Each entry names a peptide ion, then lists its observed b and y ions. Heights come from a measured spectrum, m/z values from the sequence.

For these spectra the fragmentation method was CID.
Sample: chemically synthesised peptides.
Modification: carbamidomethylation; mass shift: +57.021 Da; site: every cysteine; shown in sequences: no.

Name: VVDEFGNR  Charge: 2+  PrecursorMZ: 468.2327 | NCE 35
175.119[1%] y1+
199.144[25%] b2+
247.130[1%] y4++
289.162[2%] y2+
314.171[7%] b3+
346.183[16%] y3+
369.164[1%] y6++
418.698[3%] y7++
443.214[9%] b4+
493.252[17%] y4+
590.282[7%] b5+
622.294[10%] y5+
647.304[1%] b6+
737.321[100%] y6+
761.346[1%] b7+
836.390[4%] y7+

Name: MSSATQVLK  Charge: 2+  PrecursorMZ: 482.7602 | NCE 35
147.113[3%] y1+
219.080[27%] b2+
244.166[1%] y4++
260.197[6%] y2+
306.112[3%] b3+
330.208[1%] y6++
359.265[11%] y3+
373.724[8%] y7++
377.149[3%] b4+
417.240[7%] y8++
478.197[1%] b5+
487.324[2%] y4+
588.372[21%] y5+
606.255[1%] b6+
659.409[15%] y6+
705.324[3%] b7+
746.441[100%] y7+
818.408[9%] b8+
833.473[59%] y8+

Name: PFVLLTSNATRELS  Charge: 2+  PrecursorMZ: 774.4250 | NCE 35
219.134[1%] y2+
245.128[1%] b2+
344.197[2%] b3+
348.177[1%] y3+
395.706[1%] y7++
439.222[1%] y8++
457.281[2%] b4+
504.278[1%] y4+
546.288[1%] y10++
570.365[3%] b5+
600.840[4%] b11++
602.830[1%] y11++
605.325[2%] y5+
665.362[100%] b12++
671.413[2%] b6+
676.362[1%] y6+
721.904[31%] b13++
758.445[1%] b7+
790.405[1%] y7+
872.488[1%] b8+
877.437[2%] y8+
943.525[1%] b9+
978.485[4%] y9+
1044.572[1%] b10+
1091.569[2%] y10+
1200.674[5%] b11+
1204.653[1%] y11+
1303.722[1%] y12+
1329.716[8%] b12+
1442.800[1%] b13+
1450.790[1%] y13+

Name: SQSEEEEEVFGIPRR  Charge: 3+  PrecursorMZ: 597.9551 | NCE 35
214.640[1%] y3++
216.098[9%] b2+
271.182[1%] y4++
299.693[1%] y5++
303.130[1%] b3+
331.220[1%] y2+
373.227[1%] y6++
422.761[1%] y7++
428.273[1%] y3+
432.173[1%] b4+
487.283[1%] y8++
541.357[1%] y4+
551.804[2%] y9++
561.215[1%] b5+
616.325[4%] y10++
680.846[8%] y11++
690.258[1%] b6+
745.368[16%] y12++
745.447[16%] y6+
788.884[100%] y13++
809.373[1%] b14++
819.300[1%] b7+
844.515[3%] y7+
852.913[1%] y14++
948.343[1%] b8+
1047.411[1%] b9+
1194.480[1%] b10+
1251.501[1%] b11+

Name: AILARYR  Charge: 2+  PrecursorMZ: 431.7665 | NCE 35
175.119[46%] y1+
185.128[70%] b2+
263.179[1%] b5++
283.164[15%] y4++
298.213[20%] b3+
338.182[45%] y2+
339.706[100%] y5++
344.711[2%] b6++
369.250[5%] b4+
396.248[40%] y6++
494.283[13%] y3+
525.351[48%] b5+
565.320[48%] y4+
678.405[72%] y5+
688.414[43%] b6+
791.489[1%] y6+

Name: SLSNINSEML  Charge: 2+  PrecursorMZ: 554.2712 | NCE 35
201.123[13%] b2+
263.142[15%] y2+
288.155[4%] b3+
392.185[3%] y3+
402.198[8%] b4+
479.217[40%] y4+
515.282[100%] b5+
593.260[79%] y5+
629.325[11%] b6+
706.344[16%] y6+
716.357[5%] b7+
820.387[6%] y7+
845.400[22%] b8+
907.419[22%] y8+
976.440[42%] b9+
1020.503[1%] y9+